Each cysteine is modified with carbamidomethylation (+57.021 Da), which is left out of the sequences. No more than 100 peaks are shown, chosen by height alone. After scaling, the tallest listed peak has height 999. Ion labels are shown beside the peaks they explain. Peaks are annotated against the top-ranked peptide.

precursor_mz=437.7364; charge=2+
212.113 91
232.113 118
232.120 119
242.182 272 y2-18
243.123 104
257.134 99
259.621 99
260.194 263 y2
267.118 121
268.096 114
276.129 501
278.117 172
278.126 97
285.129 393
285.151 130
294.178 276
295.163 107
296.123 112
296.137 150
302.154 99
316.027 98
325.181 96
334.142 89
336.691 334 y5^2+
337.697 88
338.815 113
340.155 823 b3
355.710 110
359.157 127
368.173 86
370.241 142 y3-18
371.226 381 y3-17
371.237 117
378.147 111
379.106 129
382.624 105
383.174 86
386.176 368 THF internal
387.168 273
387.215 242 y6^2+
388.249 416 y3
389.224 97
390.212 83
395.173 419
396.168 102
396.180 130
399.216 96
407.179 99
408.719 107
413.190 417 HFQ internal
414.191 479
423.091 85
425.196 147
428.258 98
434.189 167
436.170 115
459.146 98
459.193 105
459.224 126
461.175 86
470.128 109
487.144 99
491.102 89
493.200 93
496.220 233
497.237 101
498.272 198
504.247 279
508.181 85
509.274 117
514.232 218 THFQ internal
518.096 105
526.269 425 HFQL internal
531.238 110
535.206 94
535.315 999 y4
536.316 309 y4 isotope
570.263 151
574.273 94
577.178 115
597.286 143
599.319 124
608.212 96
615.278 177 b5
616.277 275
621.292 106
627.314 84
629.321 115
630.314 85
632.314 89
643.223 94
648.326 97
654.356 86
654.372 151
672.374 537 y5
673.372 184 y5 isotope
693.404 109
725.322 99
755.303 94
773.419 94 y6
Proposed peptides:
  TTHFQLK (high, 98%)
Modified residues: none
Theoretical neutral mass: 873.4709 Da
Intensity explained: 37%
Backbone bonds with an ion: 5 of 6
Precursor neutral mass: 873.458 Da
Residues whose order the peaks leave open: L6-K7

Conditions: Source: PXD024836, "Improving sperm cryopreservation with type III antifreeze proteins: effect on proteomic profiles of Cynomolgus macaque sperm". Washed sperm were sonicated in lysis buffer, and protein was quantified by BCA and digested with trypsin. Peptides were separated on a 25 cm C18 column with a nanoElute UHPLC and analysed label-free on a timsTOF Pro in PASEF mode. Conditions of this sample: organism: Macaca fascicularis; material: sperm. Cleaved with trypsin. The mass spectrometer used for acquisition was timsTOF Pro.